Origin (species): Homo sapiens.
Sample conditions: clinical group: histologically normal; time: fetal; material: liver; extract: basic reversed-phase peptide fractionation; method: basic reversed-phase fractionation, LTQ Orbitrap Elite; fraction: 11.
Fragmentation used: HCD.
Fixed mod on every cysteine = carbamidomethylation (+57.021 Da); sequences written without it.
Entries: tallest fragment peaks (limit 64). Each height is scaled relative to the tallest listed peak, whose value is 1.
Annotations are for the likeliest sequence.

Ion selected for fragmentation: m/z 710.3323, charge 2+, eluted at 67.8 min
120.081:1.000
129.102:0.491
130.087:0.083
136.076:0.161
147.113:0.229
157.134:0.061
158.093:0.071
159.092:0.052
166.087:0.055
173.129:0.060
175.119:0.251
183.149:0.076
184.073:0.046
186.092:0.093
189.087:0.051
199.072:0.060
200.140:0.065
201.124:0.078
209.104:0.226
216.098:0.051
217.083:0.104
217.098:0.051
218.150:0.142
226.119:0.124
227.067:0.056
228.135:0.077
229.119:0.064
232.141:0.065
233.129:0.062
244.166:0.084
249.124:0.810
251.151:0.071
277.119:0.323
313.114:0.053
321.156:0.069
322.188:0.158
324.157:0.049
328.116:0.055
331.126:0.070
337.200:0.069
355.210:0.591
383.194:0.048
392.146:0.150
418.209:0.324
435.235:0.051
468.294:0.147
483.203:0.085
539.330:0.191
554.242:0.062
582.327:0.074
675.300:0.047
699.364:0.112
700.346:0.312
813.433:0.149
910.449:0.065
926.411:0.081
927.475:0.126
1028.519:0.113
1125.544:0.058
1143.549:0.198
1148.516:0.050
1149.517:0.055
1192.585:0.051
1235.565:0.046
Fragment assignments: {"y1 +K": 147.113, "y2 +A": 218.150, "y3 +H": 355.210, "y4 +I": 468.294, "y5 +A": 539.330, "y6 +C": 699.364, "y8 +N[+0.9840]L": 927.475, "y9 +T": 1028.519, "y10 +D": 1143.549, "b2 +FE": 277.119, "b3 +D": 392.146, "y1-H2O": 129.102, "y1-NH3": 130.087, "y2-H2O": 200.140, "y2-NH3": 201.124, "y3-H2O": 337.200, "y8-NH3": 910.449, "y10-H2O": 1125.544, "a2": 249.124, "DT-CO internal": 189.087, "DT-H2O internal": 199.072, "HA internal": 209.104, "DT internal": 217.083, "N[+0.9840]L internal": 229.119, "IH internal": 251.151, "AIH internal": 322.188, "F immonium": 120.081}
Hits:
1. FEDTN[+0.9840]LCAIHAK (almost certain)
Modifications: deamidation on N5
Chemical formula: C61H94N16O21S
Mass error: +0.0 ppm